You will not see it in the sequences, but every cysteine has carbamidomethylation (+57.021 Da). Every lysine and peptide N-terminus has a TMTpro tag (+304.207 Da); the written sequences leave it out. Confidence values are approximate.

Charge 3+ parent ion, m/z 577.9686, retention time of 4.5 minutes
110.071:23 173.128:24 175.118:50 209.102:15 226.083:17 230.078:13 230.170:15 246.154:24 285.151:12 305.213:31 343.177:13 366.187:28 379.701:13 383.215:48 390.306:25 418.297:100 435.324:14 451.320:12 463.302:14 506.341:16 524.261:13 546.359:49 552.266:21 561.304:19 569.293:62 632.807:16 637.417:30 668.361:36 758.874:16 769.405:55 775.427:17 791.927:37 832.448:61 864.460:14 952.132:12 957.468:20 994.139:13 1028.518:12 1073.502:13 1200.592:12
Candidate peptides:
  LQNDGMTVWHAR, high
Modified residues: only the fixed ones
Calculated monoisotopic mass: 1730.8847 Da
Backbone bonds with an ion: 10 of 11
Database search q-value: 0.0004
From protein: 1-phosphatidylinositol 4,5-bisphosphate phosphodiesterase delta-4 (PLCD4, Q9BRC7)
Measured neutral mass: 1730.884 Da
What each peak is:
m/z 110.071: Imm-H
m/z 175.118: y1
m/z 209.102: int(HA)
m/z 230.078: int(ND)
m/z 246.154: y2
m/z 285.151: y4(2+)
m/z 305.213: intact tag
m/z 366.187: y3-NH3
m/z 383.215: y3
m/z 390.306: a1
m/z 418.297: b1
m/z 524.261: int(TVWH)
m/z 546.359: b2
m/z 552.266: y4-NH3
m/z 569.293: y4
m/z 668.361: y5
m/z 769.405: y6
m/z 775.427: b4
m/z 832.448: b5
m/z 957.468: y8

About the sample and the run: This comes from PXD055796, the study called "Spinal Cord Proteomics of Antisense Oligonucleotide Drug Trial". Origin (species): Homo sapiens. Sample details: run type: fraction series; material: spinal cord tissue; extract: high-pH reversed-phase peptide fraction; fraction: 86. The digesting enzyme was trypsin. The measurements used Orbitrap Astral as the mass spectrometer and HCD for fragmentation.